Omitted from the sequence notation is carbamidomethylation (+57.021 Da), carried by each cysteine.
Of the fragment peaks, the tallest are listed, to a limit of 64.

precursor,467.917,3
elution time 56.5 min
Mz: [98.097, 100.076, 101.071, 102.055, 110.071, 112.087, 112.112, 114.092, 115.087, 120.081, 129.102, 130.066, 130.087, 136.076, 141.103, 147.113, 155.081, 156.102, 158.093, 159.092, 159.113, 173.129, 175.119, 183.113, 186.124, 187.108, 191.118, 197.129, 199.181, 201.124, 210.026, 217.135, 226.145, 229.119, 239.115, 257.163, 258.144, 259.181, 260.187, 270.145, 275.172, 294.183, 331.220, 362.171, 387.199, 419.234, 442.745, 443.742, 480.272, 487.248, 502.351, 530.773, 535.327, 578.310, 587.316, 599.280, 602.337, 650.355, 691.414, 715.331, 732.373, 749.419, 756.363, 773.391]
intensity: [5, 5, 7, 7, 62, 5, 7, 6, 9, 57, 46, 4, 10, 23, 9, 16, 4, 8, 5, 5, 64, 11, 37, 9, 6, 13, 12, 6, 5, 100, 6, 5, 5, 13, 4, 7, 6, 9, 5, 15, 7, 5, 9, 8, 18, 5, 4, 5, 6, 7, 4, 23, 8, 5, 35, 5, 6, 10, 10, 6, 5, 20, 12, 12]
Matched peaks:
| m/z | ion |
|---|---|
| 102.06 | E immonium |
| 112.09 | R-NH3 immonium |
| 158.09 | y1-NH3 |
| 175.12 | y1 |
| 201.12 | a2 |
| 229.12 | b2 |
| 331.22 | y2 |
| 387.20 | y6^2+ |
| 443.74 | y7^2+ |
| 530.77 | y9^2+ |
| 578.31 | y10-H2O^2+ |
| 587.32 | y10^2+ |
| 599.28 | int(PESER) |
| 756.36 | y6-NH3 |
| 773.39 | y6 |
Possible sequences:
- DILSSLPESERR	0.99
Calculated mass: 1400.7260 Da; Neutral mass: 1400.729 Da; Order not fixed by the main ion series: D1-I2, P7-E10

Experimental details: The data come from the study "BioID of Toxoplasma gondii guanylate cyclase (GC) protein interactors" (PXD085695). The sample was obtained from Toxoplasma gondii RH. The sample: strain: RH; material: tachyzoites (purified from human foreskin fibroblasts); treatment: biotin 160 µM; time: 18 h; medium: D10 medium on human foreskin fibroblasts; extract: streptavidin pull-down of biotinylated proteins, on-bead trypsin digest. Digestion was done with trypsin. Mass spectrometer: Q Exactive.